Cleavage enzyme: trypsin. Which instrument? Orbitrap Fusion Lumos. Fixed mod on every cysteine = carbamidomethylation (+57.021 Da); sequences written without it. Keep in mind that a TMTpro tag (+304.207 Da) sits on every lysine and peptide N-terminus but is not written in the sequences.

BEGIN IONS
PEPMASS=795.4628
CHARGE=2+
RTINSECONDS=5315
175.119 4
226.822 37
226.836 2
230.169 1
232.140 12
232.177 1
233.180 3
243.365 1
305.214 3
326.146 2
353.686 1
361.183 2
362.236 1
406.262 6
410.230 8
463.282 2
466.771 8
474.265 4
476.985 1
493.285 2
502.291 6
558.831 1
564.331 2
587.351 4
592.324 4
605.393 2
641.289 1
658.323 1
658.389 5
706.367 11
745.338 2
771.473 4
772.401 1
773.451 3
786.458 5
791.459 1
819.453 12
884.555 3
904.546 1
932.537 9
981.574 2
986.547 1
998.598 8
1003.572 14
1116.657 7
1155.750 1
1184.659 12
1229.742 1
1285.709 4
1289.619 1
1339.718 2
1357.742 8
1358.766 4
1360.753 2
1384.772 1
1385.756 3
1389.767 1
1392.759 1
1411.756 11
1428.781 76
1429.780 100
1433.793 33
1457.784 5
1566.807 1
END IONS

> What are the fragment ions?
175.119 y1 +R; 232.140 y2 +G; 361.183 y3 +E; 474.265 y4 +L; 587.351 y5 +L; 658.389 y6 +A; 771.473 y7 +L; 884.555 y8 +L; 998.598 y9 +N; 1184.659 y11 +GE; 406.262 b1 +T; 463.282 b2 +G; 592.324 b3 +E; 706.367 b4 +N; 819.453 b5 +L; 932.537 b6 +L; 1003.572 b7 +A; 1116.657 b8 +L; 1229.742 b9 +L; 981.574 y9-NH3; 986.547 b7-NH3; 791.459 a5; 904.546 a6; 786.458 precursor-H2O++; 305.214 cleaved tag

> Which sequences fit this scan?
TGENLLALLEGR
Confidence in the match: 0.99

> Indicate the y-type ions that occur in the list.
y1, y2, y3, y4, y5, y6, y7, y8, y9 and y11.

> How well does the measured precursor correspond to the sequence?
Theory gives m/z 795.4627; the error is then +0.1 ppm.